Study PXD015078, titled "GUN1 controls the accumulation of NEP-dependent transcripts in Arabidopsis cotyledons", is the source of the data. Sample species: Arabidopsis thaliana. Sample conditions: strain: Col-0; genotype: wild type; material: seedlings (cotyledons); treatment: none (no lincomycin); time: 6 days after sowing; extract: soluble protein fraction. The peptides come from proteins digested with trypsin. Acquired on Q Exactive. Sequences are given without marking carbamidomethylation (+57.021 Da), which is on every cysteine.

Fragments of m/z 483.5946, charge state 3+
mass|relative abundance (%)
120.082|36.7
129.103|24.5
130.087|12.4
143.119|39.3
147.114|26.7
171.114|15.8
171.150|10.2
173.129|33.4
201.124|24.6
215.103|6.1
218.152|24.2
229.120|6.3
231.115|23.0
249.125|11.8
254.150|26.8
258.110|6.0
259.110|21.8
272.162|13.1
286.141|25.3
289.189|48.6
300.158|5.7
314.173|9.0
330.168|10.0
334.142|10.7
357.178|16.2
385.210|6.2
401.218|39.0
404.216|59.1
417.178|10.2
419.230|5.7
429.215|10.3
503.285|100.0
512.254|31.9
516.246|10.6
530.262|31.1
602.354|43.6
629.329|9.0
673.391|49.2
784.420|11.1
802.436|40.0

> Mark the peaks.
y1	147.114
y2	218.152
y3	289.189
y4	404.216
y5	503.285
y6	602.354
y7	673.391
y8	802.436
b3	334.142
y1-H2O	129.103
y1-NH3	130.087
y2-NH3	201.124
y3-NH3	272.162
y8-H2O	784.420
b2-H2O	259.110
b4-H2O	429.215
b5-H2O	530.262
b6-H2O	629.329
a2	249.125
internal GI-CO	143.119
internal GI	171.114
internal VD	215.103
internal VE	229.120
internal DAA	258.110
internal VDA	286.141
internal VEA	300.158
internal VVD	314.173
internal TVE	330.168
internal VDAA	357.178
internal AVVD	385.210
internal FGIT	419.230
imm(F)	120.082

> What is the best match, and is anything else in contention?
EFGITVEAVVDAAK
Assignment confidence: very strong

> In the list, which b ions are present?
b3.

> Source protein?
Transketolase-1, chloroplastic (TKL-1, Q8RWV0), residues 725 to 738 (shared; other genes: 1).

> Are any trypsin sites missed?
Zero missed sites.